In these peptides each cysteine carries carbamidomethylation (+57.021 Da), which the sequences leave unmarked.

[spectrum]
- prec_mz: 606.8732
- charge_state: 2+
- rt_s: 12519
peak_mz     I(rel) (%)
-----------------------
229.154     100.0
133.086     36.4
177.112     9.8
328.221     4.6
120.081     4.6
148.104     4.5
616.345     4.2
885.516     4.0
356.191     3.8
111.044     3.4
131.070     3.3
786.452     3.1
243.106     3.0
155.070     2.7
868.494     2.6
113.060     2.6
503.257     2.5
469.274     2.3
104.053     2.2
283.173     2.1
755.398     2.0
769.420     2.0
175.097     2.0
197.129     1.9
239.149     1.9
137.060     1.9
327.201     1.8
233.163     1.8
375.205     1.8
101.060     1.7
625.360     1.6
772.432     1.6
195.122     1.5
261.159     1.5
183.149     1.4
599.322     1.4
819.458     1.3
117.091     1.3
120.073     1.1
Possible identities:
- GKVVGLIQDLK[Carbamyl] - possible
Ion assignments: -

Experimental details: Sample origin: Homo sapiens. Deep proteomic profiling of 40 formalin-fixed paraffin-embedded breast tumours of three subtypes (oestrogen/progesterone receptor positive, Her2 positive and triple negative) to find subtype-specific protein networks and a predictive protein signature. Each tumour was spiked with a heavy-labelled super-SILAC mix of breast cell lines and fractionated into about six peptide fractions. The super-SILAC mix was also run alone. Conditions of this sample: material: breast tumour tissue (FFPE) spiked with super-SILAC mix. The protease used was trypsin. Fragment ions were generated by HCD.